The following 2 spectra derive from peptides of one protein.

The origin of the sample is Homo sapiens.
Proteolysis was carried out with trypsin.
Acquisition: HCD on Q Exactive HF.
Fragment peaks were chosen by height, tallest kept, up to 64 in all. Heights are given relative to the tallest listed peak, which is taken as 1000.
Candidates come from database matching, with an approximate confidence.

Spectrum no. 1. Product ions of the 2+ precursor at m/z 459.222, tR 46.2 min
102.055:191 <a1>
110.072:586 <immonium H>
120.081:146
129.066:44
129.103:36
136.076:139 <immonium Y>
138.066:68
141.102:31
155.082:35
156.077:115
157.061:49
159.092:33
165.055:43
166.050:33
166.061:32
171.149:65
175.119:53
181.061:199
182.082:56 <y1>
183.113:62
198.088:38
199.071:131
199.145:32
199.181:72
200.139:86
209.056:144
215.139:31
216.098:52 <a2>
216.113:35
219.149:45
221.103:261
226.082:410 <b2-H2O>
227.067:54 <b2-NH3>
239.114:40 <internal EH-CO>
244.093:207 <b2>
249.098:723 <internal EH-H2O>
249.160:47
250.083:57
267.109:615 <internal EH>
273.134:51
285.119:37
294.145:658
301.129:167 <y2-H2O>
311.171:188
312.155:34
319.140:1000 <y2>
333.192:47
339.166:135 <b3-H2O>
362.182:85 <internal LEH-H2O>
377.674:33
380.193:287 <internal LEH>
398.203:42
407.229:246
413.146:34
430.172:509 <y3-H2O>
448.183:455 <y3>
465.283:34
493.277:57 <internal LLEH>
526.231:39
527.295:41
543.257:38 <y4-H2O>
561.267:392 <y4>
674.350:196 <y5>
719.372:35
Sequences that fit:
1. ENLLEHY: almost certain

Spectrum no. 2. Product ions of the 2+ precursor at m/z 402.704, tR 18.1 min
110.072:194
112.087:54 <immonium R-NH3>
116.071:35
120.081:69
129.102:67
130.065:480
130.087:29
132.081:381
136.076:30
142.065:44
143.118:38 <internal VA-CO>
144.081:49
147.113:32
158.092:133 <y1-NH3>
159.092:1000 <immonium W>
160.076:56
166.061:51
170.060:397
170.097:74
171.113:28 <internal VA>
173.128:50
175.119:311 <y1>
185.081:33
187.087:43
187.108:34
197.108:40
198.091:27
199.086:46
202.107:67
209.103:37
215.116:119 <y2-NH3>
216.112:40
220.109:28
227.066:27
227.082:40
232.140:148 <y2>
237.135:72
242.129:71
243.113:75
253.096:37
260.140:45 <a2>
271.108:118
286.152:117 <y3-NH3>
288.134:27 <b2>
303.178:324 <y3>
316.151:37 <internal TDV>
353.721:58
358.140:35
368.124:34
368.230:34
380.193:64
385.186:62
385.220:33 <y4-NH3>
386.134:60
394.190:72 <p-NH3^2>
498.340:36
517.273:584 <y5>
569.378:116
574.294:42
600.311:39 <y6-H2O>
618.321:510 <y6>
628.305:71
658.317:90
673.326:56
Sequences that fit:
1. WTDVAGR: almost certain

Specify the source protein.
Nidogen-2 (NID2, Q14112).

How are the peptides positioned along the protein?
ENLLEHY (1024-1030), WTDVAGR (1158-1164).

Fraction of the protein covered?
1% (14 of 1375 residues).